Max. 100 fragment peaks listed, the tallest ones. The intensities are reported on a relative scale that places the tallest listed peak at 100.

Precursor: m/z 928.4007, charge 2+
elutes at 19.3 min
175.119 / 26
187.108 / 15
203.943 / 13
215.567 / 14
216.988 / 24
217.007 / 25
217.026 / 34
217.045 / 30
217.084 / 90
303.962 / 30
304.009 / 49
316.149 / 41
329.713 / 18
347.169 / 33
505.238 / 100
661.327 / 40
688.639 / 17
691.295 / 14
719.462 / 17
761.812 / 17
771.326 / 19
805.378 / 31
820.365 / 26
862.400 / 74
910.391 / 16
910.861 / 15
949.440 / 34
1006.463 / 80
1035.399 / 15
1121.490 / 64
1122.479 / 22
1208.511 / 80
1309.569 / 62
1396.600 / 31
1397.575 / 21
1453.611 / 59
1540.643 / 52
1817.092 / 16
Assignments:
mz,ion
175.119,y1
187.108,internal-VS
217.084,b2
316.149,b3
347.169,y3
505.238,y5
661.327,y7
761.812,y18-H2O++
805.378,y9
820.365,y19++
862.400,y10
949.440,y11
1006.463,y12
1121.490,y13
1208.511,y14
1309.569,y15
1396.600,y16
1453.611,y17
1540.643,y18
Call: SEVSGSTSDGSGGSGVGTGDR [almost certain, 99%]
Chemical formula: C69H114N24O36
Error: +2.2 ppm
Organism: Bos taurus
Measured neutral mass: 1854.787 Da
Cleavage: one end was not made by the enzyme
Stretches of unproven order: S1-E2, G13-S14, G15-V16, G17-T18, G19-D20

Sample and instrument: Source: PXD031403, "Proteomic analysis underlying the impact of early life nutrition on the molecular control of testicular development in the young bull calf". Material from Bos taurus was analysed. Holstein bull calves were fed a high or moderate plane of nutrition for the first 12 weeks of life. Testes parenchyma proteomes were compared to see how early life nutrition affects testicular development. Digestion was done with trypsin. Fragmentation: HCD; instrument: Q Exactive.